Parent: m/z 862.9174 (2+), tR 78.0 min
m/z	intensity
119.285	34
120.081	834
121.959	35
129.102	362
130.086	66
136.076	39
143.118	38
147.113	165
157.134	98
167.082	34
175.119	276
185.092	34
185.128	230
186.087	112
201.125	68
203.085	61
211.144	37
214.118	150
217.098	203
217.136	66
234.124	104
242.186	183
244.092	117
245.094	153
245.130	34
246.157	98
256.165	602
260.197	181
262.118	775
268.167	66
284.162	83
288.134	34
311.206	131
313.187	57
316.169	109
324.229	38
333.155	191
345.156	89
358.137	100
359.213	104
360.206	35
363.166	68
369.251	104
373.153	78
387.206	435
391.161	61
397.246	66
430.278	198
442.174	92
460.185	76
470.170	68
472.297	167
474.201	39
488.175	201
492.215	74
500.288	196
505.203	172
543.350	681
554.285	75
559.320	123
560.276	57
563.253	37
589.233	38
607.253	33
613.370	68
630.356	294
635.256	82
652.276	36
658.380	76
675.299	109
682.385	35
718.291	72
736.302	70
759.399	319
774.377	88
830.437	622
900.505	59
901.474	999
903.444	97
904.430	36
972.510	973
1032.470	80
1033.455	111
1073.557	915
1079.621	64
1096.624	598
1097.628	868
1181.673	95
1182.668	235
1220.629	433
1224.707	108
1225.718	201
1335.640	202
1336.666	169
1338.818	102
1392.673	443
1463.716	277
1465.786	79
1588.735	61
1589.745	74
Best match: FNAGDFTAAAEAEALAR
P(correct): 99%
Molecular formula: C75H113N21O26
Backbone bonds with an ion: 13 of 16
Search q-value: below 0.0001
Protein: Alpha-1,4 glucan phosphorylase (Pden_4429, A1BAE9)
Protein's organism: Paracoccus denitrificans
Neutral mass: 1723.820 Da
Order not shown by the fragments: F1-N2, G4-D5, A14-L15
Ions assigned:
F immonium: 120.081
y1: 175.119
int NA: 186.087
int AAA: 214.118
a2: 234.124
int AGD: 244.092
b2-NH3: 245.094
y2: 246.157
b2: 262.118
b3: 333.155
int NAGD: 358.137
b4-NH3: 373.153
int AGDF: 391.161
y4: 430.278
b5-NH3: 488.175
b5: 505.203
y5: 559.320
y6: 630.356
b6: 652.276
y7: 759.399
y8: 830.437
y9: 901.474
y10: 972.510
y11: 1073.557
y12: 1220.629
y14: 1392.673
y15: 1463.716
Further peaks fit a co-eluting peptide: ALAMLKPVLEDPSVLK, 2+, precursor 862.51. Ions: y1 147.113, b2 185.128, b3 256.165, y2 260.197, b4 387.206, b5 500.288, y5 543.350, y6 658.380, y8 900.505, y10 1096.624

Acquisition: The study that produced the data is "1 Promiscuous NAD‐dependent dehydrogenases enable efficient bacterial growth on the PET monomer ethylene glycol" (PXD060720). Sampled organism(s): Paracoccus denitrificans SD1. Recorded for this sample: material: cells. The protein sample was treated with trypsin for digestion. Instrument used: Orbitrap Exploris 480. Fragmentation used: HCD.